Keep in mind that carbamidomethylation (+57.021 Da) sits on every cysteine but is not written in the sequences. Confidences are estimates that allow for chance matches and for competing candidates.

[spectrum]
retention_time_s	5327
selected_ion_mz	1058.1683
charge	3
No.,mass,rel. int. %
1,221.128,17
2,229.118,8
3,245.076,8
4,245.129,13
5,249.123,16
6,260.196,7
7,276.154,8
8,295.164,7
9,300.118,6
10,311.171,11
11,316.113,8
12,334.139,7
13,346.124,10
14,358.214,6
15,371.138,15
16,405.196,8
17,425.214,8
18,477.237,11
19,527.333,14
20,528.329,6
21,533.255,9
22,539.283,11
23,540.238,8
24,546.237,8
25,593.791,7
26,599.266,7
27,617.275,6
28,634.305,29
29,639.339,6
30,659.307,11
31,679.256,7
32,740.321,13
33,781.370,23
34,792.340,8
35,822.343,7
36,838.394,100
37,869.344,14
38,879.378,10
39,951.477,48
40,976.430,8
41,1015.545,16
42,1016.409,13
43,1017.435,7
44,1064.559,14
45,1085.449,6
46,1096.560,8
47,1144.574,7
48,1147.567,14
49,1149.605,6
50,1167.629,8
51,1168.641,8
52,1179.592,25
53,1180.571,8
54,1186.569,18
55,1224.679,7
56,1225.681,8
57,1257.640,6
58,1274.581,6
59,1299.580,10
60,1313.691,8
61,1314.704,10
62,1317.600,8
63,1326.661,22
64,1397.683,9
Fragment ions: 221.13 is internal FT-CO, 229.12 is internal DI, 245.08 is internal DE, 249.12 is internal FT, 276.15 is y2, 311.17 is internal PNV, 316.11 is internal DAE, 334.14 is internal AFD, 346.12 is internal TDE, 405.20 is y3, 425.21 is internal PNVN, 477.24 is internal EFSL, 533.26 is y4, 540.24 is internal PNVND, 617.28 is y5-NH3, 634.31 is y5, 639.34 is b6, 781.37 is y6, 838.39 is y7, 951.48 is y8, 1064.56 is y9, 1179.59 is y10, 1299.58 is b12-H2O, 1317.60 is b12, 1326.66 is y11, 1397.68 is y12
Plausible peptides:
#1 TIPNVNDAEEFSLTDEAFDILGFTQEEK [very likely, 90%]
Mods: none
Elemental formula: C140H210N32O52
Precursor mass error: +1.9 ppm
Intensity explained: 56%
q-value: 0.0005
Protein: Myosin motor domain-containing protein (PSYICH_LOCUS1747, A0A9P0CIC5)
Cleavage: one end was not made by the enzyme
Residues the ladder does not order: T1-N6, D7-S12, L13-E16, E27-K28

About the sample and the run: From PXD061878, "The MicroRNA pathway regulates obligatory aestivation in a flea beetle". Sample from Psylliodes chrysocephalus. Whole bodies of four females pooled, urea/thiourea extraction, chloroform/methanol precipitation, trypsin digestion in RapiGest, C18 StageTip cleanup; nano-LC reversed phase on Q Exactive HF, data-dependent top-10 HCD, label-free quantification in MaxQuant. Sample details: material: whole body, adult females (pool of 4). The sample was digested using trypsin. Precursor fragmentation: HCD.